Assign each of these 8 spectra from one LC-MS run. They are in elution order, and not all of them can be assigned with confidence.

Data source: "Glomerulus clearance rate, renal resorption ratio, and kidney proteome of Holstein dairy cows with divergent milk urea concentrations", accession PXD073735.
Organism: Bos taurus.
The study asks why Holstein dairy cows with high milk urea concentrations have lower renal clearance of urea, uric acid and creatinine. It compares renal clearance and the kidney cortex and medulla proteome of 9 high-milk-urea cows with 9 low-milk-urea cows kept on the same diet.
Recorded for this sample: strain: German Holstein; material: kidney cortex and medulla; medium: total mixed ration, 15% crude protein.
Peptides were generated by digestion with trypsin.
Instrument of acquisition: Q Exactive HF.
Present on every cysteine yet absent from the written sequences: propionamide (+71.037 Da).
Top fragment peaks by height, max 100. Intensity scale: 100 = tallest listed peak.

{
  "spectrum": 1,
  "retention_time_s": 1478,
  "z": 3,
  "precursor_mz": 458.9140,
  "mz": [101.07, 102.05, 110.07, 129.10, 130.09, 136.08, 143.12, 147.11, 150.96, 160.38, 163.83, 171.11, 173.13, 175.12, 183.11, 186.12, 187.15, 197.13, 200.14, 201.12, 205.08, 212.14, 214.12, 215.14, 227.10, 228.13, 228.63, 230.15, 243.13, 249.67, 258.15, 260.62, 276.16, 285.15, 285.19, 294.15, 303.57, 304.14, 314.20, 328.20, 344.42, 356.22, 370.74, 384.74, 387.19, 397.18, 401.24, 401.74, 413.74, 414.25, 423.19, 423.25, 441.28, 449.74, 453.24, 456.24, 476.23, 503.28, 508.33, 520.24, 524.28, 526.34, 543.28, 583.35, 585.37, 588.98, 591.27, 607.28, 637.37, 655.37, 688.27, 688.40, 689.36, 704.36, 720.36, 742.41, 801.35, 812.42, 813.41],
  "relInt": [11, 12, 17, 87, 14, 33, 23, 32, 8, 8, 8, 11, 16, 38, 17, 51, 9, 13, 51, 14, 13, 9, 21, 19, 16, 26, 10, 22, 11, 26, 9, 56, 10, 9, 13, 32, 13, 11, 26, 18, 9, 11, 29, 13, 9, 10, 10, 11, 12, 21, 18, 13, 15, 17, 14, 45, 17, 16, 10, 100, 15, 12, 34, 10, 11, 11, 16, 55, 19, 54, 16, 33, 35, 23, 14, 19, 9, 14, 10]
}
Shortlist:
1. [Formyl]-KKAGLELSPEM[Oxidation]K | 55%
2. KK[Formyl]AGLELSPEM[Oxidation]K | 20%
3. K[Formyl]KAGLELSPEM[Oxidation]K | 15%
Neutral mass: 1373.720 Da
Annotated peaks for the first candidate: 147.11 y1; 294.15 y2; 423.19 y3; 520.24 y4; 260.62 y4^2; 607.28 y5; 304.14 y5^2; 720.36 y6; 285.19 b2; 356.22 b3; 526.34 b5; 655.37 b6; 328.20 b6^2; 384.74 b7^2; 130.09 y1-17; 230.15 y2-64; 456.24 y4-64; 228.63 y4-64^2; 543.28 y5-64; 508.33 b5-18; 637.37 b6-18; 129.10 a1; 453.24 prec-17^3; 102.05 immonium E

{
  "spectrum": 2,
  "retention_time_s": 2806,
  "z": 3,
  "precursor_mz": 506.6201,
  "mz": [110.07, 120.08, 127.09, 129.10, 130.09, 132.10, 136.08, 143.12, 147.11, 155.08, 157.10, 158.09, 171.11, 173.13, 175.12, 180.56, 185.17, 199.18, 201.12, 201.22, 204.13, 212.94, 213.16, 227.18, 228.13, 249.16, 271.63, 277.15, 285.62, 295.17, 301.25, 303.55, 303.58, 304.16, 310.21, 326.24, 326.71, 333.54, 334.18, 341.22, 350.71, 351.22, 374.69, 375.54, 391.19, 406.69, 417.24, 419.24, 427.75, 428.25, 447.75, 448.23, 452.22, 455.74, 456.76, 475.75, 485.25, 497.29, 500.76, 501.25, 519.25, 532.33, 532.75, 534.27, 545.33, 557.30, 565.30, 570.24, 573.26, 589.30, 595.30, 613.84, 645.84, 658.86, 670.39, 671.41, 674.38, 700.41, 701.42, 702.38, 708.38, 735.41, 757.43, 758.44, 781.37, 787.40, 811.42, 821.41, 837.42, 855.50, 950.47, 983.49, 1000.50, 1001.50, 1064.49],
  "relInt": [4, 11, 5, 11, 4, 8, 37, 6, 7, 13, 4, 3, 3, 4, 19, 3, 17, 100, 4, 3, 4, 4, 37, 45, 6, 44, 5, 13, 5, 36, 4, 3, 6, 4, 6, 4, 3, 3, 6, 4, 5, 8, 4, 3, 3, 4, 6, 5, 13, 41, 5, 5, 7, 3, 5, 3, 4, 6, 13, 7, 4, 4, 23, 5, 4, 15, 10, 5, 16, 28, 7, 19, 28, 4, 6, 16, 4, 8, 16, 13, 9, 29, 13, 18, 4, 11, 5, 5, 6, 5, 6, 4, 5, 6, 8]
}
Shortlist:
1. ILLLNEM[Oxidation]EKLER picked at isotope +1 | 99%
Bonds covered: 11 of 11
Neutral mass: 1516.838 Da (M+1 peak)
Annotated peaks: 175.12 y1; 304.16 y2; 417.24 y3; 545.33 y4; 674.38 y5; 821.41 y6; 950.47 y7; 1064.49 y8; 532.75 y8^2; 589.30 y9^2; 645.84 y10^2; 702.38 y11^2; 227.18 b2; 158.09 y1-17; 1000.50 y8-64; 500.76 y8-64^2; 557.30 y9-64^2; 613.84 y10-64^2; 199.18 a2; 1001.50 y8-64 13C

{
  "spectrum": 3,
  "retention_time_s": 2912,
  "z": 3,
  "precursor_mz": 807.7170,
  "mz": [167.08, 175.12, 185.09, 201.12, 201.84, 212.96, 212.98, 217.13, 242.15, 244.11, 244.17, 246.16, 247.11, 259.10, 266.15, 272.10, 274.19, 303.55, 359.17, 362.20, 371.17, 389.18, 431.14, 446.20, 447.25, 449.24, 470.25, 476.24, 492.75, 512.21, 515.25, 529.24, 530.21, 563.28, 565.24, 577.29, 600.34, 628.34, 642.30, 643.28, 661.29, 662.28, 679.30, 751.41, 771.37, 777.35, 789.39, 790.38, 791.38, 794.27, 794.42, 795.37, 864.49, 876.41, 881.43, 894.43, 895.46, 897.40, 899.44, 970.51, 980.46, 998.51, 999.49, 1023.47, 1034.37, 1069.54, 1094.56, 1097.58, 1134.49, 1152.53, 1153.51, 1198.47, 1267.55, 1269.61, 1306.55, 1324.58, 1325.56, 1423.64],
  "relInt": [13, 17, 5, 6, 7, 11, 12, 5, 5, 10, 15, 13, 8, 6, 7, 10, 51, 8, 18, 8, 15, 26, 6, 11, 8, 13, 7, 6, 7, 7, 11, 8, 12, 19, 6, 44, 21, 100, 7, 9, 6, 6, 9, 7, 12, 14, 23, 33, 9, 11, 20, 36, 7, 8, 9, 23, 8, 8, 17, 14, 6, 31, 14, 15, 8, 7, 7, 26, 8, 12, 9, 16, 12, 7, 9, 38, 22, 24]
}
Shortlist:
1. GRTEAIPCVVGDEEVW[Dioxidation]TSDVR | 90%
Bonds covered: 14 of 20
Neutral mass: 2420.129 Da
Annotated peaks: 175.12 y1; 274.19 y2; 476.24 y4; 577.29 y5; 795.37 y6; 894.43 y7; 1023.47 y8; 1152.53 y9; 1267.55 y10; 1324.58 y11; 1423.64 y12; 897.40 y15^2; 515.25 b5; 628.34 b6; 899.44 b8; 998.51 b9; 1097.58 b10; 1269.61 b12; 777.35 y6-18; 389.18 y6-18^2; 876.41 y7-18; 1134.49 y9-18; 1306.55 y11-18; 980.46 y17-18^2; 881.43 b8-18; 600.34 a6; 970.51 a9; 371.17 internal-PCV; 431.14 internal-GDEE; 470.25 internal-PCVV

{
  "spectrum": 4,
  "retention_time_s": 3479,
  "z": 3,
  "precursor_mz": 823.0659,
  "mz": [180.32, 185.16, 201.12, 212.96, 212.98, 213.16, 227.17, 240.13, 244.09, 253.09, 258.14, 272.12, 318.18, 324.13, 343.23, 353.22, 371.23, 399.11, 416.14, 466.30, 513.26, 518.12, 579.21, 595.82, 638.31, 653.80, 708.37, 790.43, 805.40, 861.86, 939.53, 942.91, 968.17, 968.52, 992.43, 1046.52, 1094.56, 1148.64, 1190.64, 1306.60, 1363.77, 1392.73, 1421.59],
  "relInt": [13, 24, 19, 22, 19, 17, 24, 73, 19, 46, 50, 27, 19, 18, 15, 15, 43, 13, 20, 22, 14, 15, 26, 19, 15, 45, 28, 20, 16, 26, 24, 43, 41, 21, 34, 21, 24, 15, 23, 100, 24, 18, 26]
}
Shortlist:
1. ASVLIVYGDQDP[Oxidation]M[Oxidation]GQTSFEHLK | 35%
2. something else | 65%
Neutral mass: 2466.176 Da
Annotated peaks: 1046.52 y9; 1306.60 y11; 653.80 y11^2; 942.91 y16^2; 992.43 y17^2; 258.14 b3; 371.23 b4; 240.13 b3-18; 353.22 b4-18; 466.30 b5-18; 343.23 a4; 416.14 internal-GDQD

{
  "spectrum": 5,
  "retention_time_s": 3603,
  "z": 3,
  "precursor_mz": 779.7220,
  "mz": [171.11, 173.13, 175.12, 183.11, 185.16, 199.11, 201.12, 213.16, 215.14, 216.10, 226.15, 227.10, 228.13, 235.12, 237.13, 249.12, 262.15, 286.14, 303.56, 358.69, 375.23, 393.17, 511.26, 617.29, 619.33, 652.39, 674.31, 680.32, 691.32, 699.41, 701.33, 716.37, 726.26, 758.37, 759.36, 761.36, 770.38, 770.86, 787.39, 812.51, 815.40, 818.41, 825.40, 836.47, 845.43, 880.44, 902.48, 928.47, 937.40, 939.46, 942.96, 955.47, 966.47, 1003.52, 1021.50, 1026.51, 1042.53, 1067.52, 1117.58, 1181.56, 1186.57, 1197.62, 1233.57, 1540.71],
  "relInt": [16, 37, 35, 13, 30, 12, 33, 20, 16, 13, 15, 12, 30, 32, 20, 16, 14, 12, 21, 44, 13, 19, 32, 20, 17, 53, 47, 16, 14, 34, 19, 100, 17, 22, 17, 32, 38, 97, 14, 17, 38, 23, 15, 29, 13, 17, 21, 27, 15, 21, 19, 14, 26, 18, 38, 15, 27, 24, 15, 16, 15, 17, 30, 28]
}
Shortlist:
1. EVGVNYQVTIPDPHLPGSEER picked at isotope +1 | 85%
2. something else | 15%
Bonds covered: 7 of 20
Neutral mass: 2336.144 Da (M+1 peak)
Annotated peaks: 175.12 y1; 674.31 y6; 787.39 y7; 1021.50 y9; 511.26 y9^2; 1233.57 y11; 617.29 y11^2; 286.14 b3; 880.44 b16^2; 770.38 y7-17; 201.12 a2

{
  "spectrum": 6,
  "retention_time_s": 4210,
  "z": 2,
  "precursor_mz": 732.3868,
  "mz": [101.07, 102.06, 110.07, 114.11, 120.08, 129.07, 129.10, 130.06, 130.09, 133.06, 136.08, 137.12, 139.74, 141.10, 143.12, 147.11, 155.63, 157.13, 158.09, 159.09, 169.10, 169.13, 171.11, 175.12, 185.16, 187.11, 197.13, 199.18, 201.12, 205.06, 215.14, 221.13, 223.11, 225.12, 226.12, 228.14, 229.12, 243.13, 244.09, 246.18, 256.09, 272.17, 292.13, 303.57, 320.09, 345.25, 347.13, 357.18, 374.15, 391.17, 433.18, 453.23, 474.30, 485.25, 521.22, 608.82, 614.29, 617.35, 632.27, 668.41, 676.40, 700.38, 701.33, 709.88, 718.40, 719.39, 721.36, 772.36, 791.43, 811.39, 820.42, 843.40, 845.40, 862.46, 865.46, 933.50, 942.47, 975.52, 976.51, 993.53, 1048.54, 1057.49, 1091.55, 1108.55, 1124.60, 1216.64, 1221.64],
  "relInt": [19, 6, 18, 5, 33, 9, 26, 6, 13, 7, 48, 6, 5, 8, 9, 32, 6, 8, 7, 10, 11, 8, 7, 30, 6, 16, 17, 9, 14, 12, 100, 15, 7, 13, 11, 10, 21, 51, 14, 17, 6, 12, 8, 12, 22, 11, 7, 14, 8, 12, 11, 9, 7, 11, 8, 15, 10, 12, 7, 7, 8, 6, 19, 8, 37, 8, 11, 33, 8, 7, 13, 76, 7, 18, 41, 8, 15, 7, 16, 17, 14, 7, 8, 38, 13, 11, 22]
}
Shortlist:
1. EILDQFTE[Methyl]EVVK | 75%
2. EILDQFTEE[Methyl]VVK | 10%
Neutral mass: 1462.759 Da
Annotated peaks for the first candidate: 147.11 y1; 246.18 y2; 345.25 y3; 474.30 y4; 617.35 y5; 718.40 y6; 865.46 y7; 993.53 y8; 1108.55 y9; 1221.64 y10; 243.13 b2; 129.10 y1-18; 130.09 y1-17; 700.38 y6-18; 975.52 y8-18; 976.51 y8-17; 225.12 b2-18; 453.23 b4-18; 102.06 a1; 215.14 a2; 357.18 internal-LDQ; 374.15 internal-TE[Methyl]E; 521.22 internal-FTE[Methyl]E; 101.07 immonium Q; 120.08 immonium F

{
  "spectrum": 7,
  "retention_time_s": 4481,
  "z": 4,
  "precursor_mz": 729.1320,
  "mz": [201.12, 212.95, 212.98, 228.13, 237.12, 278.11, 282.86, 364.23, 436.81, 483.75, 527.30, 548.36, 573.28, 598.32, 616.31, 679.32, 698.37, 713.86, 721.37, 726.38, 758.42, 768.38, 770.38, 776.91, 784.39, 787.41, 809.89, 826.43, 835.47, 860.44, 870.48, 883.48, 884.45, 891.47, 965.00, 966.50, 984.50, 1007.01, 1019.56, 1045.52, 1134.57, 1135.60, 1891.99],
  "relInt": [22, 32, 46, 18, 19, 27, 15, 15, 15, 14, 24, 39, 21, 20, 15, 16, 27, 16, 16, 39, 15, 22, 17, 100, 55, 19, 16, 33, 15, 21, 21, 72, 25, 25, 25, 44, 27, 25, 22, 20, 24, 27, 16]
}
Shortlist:
1. LLHYAGEVTYNVTGFLDKNNDLLFR picked at isotope +1 | 99%
Bonds covered: 12 of 24
Neutral mass: 2912.499 Da (M+1 peak)
Annotated peaks: 548.36 y4; 891.47 y7; 1019.56 y8; 1134.57 y9; 726.38 y12^2; 776.91 y13^2; 826.43 y14^2; 965.00 y16^2; 364.23 b3; 527.30 b4; 784.39 b7; 883.48 b8; 984.50 b9; 768.38 y13-17^2; 1007.01 y17-17^2; 966.50 b9-18; 483.75 b9-18^2; 201.12 internal-VT; 278.11 internal-YN

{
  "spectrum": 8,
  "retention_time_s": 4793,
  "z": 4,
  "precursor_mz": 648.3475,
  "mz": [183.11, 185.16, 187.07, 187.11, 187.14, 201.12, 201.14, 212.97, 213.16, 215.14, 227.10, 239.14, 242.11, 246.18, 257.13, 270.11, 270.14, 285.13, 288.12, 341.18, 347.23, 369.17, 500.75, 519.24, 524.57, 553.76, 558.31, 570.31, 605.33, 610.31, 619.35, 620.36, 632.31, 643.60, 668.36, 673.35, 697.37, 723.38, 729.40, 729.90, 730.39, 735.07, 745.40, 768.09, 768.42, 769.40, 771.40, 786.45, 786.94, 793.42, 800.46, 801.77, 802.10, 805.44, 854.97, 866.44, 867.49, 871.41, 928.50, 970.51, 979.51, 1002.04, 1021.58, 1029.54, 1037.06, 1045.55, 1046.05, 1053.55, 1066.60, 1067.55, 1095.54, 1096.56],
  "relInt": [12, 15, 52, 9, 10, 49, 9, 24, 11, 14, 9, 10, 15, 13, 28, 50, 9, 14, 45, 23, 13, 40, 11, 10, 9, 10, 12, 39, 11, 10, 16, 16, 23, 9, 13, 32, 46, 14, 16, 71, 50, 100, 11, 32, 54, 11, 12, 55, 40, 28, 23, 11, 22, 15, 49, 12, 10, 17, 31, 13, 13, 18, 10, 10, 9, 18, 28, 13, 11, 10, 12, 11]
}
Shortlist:
1. DATVLSFFHILNGAALRGETETVK picked at isotope +1 | 99%
Bonds covered: 12 of 23
Neutral mass: 2589.361 Da (M+1 peak)
Annotated peaks: 246.18 y2; 347.23 y3; 673.35 y13^2; 729.90 y14^2; 786.45 y15^2; 854.97 y16^2; 570.31 y16^3; 928.50 y17^2; 619.35 y17^3; 1002.04 y18^2; 668.36 y18^3; 1045.55 y19^2; 697.37 y19^3; 735.07 y20^3; 768.09 y21^3; 801.77 y22^3; 187.07 b2; 288.12 b3; 270.11 b3-18; 369.17 b4-18; 500.75 b9-18^2; 643.60 prec-18^4; 183.11 internal-TV-18; 185.16 internal-VL-28; 201.12 internal-TV; 213.16 internal-VL; 285.13 internal-FH; 519.24 internal-SFFH; 768.42 y21^3 13C; 802.10 y22^3 13C; 1046.05 y19^2 13C